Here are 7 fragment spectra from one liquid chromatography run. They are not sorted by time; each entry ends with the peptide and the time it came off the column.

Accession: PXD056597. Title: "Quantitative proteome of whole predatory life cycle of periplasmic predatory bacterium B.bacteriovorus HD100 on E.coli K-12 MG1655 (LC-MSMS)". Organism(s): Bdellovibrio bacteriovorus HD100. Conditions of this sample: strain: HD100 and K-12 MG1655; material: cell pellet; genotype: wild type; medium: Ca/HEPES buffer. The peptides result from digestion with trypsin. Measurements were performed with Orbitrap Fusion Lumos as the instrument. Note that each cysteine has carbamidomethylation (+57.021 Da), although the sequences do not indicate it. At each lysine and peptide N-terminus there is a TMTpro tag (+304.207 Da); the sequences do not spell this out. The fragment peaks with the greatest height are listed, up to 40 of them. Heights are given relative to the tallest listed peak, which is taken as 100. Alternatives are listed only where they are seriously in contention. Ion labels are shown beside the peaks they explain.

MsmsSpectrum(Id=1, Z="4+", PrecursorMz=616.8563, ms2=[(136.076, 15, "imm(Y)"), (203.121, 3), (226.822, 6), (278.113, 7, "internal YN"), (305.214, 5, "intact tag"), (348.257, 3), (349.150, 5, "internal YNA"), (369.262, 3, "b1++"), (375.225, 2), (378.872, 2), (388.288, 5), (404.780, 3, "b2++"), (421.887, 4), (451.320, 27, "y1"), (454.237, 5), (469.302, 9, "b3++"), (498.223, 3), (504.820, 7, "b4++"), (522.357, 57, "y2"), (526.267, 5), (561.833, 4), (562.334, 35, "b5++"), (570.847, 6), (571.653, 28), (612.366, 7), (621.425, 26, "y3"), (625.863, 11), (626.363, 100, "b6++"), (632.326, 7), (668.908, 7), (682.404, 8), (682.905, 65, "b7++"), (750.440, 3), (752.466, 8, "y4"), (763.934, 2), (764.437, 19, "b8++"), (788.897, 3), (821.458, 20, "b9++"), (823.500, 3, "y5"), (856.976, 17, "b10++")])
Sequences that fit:
1. KAEADQIYNAMVAK [secure]
tR = 72.0 min

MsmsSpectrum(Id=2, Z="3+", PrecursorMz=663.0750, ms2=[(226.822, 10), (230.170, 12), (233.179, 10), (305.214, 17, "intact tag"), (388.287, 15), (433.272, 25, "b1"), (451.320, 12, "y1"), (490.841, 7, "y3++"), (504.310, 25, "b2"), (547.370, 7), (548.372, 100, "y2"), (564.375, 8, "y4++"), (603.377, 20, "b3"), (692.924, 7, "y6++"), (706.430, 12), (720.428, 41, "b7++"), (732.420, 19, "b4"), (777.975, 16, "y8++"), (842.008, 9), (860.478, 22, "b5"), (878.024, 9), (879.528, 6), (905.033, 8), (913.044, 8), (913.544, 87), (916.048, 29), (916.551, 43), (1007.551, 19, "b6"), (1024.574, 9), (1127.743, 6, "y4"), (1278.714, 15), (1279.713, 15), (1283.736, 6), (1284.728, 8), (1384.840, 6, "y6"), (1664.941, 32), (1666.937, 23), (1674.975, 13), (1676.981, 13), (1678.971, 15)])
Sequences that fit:
1. QAVEQFKPK [secure]
tR = 54.4 min

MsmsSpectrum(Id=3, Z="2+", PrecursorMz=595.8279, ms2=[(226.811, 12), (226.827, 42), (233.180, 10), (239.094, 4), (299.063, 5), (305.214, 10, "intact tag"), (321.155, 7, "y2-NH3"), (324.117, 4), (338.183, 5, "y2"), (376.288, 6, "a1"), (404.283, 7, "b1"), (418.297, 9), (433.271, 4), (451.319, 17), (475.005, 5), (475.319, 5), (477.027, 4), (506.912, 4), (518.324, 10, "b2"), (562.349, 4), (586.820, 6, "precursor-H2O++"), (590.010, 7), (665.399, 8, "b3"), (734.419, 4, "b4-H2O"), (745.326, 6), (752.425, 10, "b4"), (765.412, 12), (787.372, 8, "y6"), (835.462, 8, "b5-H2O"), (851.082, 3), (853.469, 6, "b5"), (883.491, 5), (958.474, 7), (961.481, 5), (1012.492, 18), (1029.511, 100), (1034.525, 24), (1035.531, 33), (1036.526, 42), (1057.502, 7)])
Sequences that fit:
1. VNFSTYR [secure]
tR = 54.1 min

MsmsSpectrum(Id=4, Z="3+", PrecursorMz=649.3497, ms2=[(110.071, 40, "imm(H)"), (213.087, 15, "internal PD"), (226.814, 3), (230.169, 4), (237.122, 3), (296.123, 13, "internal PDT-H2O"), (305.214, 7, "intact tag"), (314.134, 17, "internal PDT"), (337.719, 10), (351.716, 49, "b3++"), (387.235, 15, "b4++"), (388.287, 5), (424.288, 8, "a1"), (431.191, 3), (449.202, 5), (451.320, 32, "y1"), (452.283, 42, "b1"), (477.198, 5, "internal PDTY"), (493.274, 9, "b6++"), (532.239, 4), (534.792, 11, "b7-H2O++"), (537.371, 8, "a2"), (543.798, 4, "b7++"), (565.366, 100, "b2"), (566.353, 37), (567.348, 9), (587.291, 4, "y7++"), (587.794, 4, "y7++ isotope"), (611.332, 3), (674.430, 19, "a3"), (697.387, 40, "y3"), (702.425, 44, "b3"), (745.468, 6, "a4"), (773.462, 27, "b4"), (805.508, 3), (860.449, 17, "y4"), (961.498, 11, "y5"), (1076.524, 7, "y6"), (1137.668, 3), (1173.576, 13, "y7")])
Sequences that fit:
1. FLHAPDTYMDK [secure]
tR = 66.8 min

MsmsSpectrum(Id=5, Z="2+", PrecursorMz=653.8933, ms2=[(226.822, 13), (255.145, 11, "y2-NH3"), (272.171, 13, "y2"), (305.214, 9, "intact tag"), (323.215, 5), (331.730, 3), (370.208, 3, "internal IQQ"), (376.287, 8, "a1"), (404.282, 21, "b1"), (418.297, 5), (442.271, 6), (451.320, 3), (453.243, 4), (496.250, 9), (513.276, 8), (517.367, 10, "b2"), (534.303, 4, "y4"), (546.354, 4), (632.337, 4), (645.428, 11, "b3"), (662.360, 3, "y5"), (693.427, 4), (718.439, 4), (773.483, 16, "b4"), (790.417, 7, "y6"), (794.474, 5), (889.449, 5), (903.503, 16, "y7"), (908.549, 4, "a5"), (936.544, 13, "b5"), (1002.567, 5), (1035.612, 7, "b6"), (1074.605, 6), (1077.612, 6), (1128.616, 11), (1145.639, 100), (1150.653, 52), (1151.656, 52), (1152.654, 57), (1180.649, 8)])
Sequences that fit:
1. VIQQYVPR [secure]
tR = 59.6 min

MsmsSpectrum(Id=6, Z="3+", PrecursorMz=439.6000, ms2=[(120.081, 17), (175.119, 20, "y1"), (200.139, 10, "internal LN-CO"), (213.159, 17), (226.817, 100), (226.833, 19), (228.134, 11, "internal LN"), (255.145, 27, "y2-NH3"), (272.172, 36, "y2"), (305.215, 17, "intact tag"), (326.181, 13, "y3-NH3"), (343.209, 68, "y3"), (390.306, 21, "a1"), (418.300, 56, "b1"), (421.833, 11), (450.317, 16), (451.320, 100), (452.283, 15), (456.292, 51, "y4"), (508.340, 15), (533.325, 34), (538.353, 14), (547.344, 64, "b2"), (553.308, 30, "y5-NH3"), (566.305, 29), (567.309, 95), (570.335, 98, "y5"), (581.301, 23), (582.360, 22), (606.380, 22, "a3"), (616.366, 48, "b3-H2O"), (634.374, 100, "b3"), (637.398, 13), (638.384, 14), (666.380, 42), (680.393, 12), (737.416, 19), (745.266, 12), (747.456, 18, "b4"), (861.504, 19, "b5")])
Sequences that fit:
1. LESLNIAPR [secure]
tR = 67.0 min

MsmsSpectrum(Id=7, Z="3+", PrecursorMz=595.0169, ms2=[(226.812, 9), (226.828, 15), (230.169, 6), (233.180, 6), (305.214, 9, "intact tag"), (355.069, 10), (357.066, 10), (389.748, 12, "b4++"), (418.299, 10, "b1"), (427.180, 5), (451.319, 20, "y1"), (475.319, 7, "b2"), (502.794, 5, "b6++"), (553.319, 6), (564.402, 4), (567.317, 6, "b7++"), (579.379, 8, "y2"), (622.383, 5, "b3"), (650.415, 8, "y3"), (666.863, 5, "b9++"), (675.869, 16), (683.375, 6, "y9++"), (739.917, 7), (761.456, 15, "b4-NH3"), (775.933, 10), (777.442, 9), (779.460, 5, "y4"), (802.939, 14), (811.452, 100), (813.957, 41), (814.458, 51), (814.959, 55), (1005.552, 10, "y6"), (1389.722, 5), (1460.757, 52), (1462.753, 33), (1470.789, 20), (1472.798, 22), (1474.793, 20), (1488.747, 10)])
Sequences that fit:
1. LGFRPEEAQK [secure]
tR = 54.6 min